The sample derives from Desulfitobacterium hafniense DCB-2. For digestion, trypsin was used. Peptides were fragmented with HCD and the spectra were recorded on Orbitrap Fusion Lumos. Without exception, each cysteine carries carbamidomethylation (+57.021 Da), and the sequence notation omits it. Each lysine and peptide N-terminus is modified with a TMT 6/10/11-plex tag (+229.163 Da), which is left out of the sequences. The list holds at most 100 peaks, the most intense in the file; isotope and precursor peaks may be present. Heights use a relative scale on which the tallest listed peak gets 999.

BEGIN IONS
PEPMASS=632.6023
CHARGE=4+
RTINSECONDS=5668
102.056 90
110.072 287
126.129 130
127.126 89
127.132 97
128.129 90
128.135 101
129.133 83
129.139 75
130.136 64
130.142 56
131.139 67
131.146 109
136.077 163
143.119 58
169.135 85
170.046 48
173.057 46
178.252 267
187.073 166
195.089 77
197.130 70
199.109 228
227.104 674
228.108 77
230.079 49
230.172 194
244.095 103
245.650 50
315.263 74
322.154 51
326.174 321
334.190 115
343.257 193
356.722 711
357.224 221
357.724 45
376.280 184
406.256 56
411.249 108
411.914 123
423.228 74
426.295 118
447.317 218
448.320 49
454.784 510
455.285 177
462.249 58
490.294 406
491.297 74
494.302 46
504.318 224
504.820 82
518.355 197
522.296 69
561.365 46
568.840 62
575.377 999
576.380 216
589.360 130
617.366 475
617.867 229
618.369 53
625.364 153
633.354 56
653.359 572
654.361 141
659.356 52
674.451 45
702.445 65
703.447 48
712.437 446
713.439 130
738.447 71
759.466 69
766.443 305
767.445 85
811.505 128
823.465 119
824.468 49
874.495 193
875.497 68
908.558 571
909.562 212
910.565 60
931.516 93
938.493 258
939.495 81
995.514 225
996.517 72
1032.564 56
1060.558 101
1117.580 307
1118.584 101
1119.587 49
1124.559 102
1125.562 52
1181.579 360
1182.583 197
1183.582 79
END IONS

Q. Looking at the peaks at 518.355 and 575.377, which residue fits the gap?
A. Gap of 57.022 observed, consistent with residue mass 57.021 for glycine (G).

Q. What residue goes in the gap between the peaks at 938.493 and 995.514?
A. Here the gap is 57.021, a match for glycine (G) with its residue mass of 57.021.

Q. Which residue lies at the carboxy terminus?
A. Residue: lysine (K).

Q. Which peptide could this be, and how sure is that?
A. IM(ox)YLGDGEGLPEVPVHGAAK
Certainty: 99%
Next best: none

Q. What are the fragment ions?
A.
* 102.056 = immonium E
* 110.072 = immonium H
* 126.129 = tag reporter
* 127.126 = tag reporter
* 127.132 = tag reporter
* 128.129 = tag reporter
* 128.135 = tag reporter
* 129.133 = tag reporter
* 129.139 = tag reporter
* 130.136 = tag reporter
* 130.142 = tag reporter
* 131.139 = tag reporter
* 131.146 = tag reporter
* 136.077 = immonium Y
* 169.135 = int(VP-CO)
* 173.057 = int(GD)
* 187.073 = int(GE)
* 195.089 = int(HG)
* 197.130 = int(VP)
* 199.109 = int(PE-CO)
* 227.104 = int(PE)
* 228.108 = int(PE) iso1
* 230.079 = int(GDG)
* 230.172 = tag ion
* 244.095 = int(GEG)
* 315.263 = a1
* 326.174 = int(PEV)
* 334.190 = int(PVH)
* 343.257 = b1
* 356.722 = y5²⁺
* 357.224 = y5²⁺ iso1
* 357.724 = y5²⁺ iso2
* 376.280 = y1
* 406.256 = y6²⁺
* 411.914 = y10³⁺
* 423.228 = int(PEVP)
* 426.295 = b2-CH4SO
* 447.317 = y2
* 448.320 = y2 iso1
* 454.784 = y7²⁺
* 455.285 = y7²⁺ iso1
* 462.249 = int(PVHGA)
* 490.294 = b2
* 491.297 = b2 iso1
* 504.318 = y8²⁺
* 504.820 = y8²⁺ iso1
* 518.355 = y3
* 522.296 = int(PEVPV)
* 568.840 = y9²⁺
* 575.377 = y4
* 576.380 = y4 iso1
* 589.360 = b3-CH4SO
* 617.366 = y10²⁺
* 617.867 = y10²⁺ iso1
* 618.369 = y10²⁺ iso2
* 625.364 = a3
* 653.359 = b3
* 654.361 = b3 iso1
* 659.356 = int(PEVPVH)
* 702.445 = b4-CH4SO
* 703.447 = b4-CH4SO iso1
* 712.437 = y5
* 713.439 = y5 iso1
* 738.447 = a4
* 759.466 = b5-CH4SO
* 766.443 = b4
* 767.445 = b4 iso1
* 811.505 = y6
* 823.465 = b5
* 824.468 = b5 iso1
* 874.495 = b6-CH4SO
* 875.497 = b6-CH4SO iso1
* 908.558 = y7
* 909.562 = y7 iso1
* 910.565 = y7 iso2
* 931.516 = b7-CH4SO
* 938.493 = b6
* 939.495 = b6 iso1
* 995.514 = b7
* 996.517 = b7 iso1
* 1060.558 = b8-CH4SO
* 1117.580 = b9-CH4SO
* 1118.584 = b9-CH4SO iso1
* 1119.587 = b9-CH4SO iso2
* 1124.559 = b8
* 1125.562 = b8 iso1
* 1181.579 = b9
* 1182.583 = b9 iso1
* 1183.582 = b9 iso2

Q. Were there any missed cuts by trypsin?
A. None.

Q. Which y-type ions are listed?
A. y1, y2, y3, y4, y5, y6, y7, y8, y9 and y10.

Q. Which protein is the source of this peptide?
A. NADH-quinone oxidoreductase subunit N (nuoN, B8FRJ7), residues 444 to 463.

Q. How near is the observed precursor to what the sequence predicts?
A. The calculated m/z comes out at 632.5962, for an error of +9.6 ppm.